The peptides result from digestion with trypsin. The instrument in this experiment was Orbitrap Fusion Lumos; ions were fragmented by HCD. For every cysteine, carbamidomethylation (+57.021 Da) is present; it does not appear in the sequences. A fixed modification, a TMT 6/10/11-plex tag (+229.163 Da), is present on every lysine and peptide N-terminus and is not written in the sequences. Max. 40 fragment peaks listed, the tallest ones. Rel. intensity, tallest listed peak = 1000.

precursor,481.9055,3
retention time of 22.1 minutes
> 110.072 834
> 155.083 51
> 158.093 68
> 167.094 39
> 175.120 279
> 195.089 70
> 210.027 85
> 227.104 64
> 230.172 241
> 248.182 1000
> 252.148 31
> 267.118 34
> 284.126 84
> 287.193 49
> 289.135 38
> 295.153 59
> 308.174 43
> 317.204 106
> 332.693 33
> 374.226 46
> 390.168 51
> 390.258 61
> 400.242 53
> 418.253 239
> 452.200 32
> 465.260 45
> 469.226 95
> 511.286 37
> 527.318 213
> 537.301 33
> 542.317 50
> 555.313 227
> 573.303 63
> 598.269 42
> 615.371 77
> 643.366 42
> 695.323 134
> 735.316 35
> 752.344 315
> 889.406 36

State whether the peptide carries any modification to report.
Modifications to report: none.

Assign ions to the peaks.
110.072  immonium H
155.083  int GP
158.093  y1-NH3
167.094  int HG-CO
175.120  y1
195.089  int HG
227.104  int PE
230.172  whole tag
284.126  int GPE
289.135  y2-NH3
317.204  b1
390.168  int PEY
390.258  a2
400.242  b2-H2O
418.253  b2
452.200  y3-NH3
469.226  y3
527.318  a3
537.301  b3-H2O
555.313  b3
598.269  y4
695.323  y5
735.316  y6-NH3
752.344  y6
889.406  y7

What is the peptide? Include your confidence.
  STHHGPEYMR	99%

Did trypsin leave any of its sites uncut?
Zero.

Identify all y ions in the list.
y1, y3, y4, y5, y6 and y7.

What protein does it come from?
Hemopexin (HPX, P02790, Homo sapiens), residues 247 to 256.